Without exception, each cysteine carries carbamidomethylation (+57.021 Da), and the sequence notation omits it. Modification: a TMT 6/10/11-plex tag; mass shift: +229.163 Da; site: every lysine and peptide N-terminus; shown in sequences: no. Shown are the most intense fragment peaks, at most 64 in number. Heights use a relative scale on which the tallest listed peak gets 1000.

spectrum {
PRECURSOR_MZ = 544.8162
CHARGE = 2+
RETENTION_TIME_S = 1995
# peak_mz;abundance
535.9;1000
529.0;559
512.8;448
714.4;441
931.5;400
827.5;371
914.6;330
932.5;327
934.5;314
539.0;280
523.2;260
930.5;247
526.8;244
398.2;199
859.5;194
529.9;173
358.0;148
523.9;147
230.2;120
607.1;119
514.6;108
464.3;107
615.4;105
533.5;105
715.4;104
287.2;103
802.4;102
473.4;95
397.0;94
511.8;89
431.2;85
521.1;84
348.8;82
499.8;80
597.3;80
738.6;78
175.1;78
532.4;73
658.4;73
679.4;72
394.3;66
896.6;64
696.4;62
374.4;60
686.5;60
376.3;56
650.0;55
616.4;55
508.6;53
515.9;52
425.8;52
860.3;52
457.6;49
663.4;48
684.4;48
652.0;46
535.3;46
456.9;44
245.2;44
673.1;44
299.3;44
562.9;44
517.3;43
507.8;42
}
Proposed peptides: {"GSGPSVLSR": "99%"}
PTMs: only the fixed ones; Chemical formula: C43[13C]4H82N13[15N]O15; Mass error: -0.9 ppm; Bonds covered: 7 of 8; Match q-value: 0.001; Source protein: Alpha-ketoglutarate-dependent dioxygenase alkB homolog 7, mitochondrial (ALKBH7, Q9BT30); Location: 20-28; Observed mass: 1087.618 Da
Assignments: y1 175.1 | y2-NH3 245.2 | b1 287.2 | b3 431.2 | precursor-H2O++ 535.9 | b5-H2O 597.3 | b5 615.4 | b5 isotope 616.4 | y6 658.4 | a6 686.5 | b6-H2O 696.4 | b6 714.4 | y7 715.4 | y8 802.4 | b7 827.5 | b8-H2O 896.6 | b8 914.6

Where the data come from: The origin of the sample is Homo sapiens. The sample: fraction: 17. The protease used was trypsin. MS instrument: Orbitrap Fusion Lumos | fragmentation: CID. Expect fragment mass errors of up to 0.5 m/z.